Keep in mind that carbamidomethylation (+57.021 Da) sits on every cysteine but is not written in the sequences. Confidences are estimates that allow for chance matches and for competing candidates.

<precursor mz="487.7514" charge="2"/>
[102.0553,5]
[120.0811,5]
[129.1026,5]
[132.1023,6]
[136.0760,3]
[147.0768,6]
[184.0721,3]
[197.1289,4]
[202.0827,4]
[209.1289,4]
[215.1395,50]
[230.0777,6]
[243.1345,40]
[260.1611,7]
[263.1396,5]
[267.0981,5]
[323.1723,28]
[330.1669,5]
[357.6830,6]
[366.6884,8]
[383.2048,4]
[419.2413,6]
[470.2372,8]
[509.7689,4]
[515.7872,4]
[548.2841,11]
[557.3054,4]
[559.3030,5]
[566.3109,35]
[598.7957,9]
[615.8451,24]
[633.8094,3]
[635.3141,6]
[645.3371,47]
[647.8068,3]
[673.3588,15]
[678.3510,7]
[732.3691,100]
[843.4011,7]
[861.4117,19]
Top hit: LESPERPF
Est. probability: 99%
Modified residues: none; Theoretical neutral mass: 973.4869 Da; Error: +1.4 ppm; Backbone bonds with an ion: 6 of 7; Source protein: Phosphoglycerate kinase 1 (PGK1, P00558); Protein positions: 201-208; Species: Homo sapiens; Neutral mass: 973.488 Da; Residues whose order the peaks leave open: P7-F8
Annotated peaks: 263.1396: y2+ | 419.2413: y3+ | 548.2841: y4+ | 645.3371: y5+ | 323.1723: y5++ | 732.3691: y6+ | 366.6884: y6++ | 861.4117: y7+ | 243.1345: b2+ | 330.1669: b3+ | 357.6830: y6-H2O++ | 843.4011: y7-H2O+ | 215.1395: a2+ | 383.2048: int. PER | 470.2372: int. SPER | 102.0553: imm. E | 120.0811: imm. F

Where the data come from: Sample organism: Homo sapiens. Recorded for this sample: method: Orbitrap Fusion Lumos, chymotrypsin digest, EThcD. The digestion used chymotrypsin. The spectra were recorded with HCD fragmentation.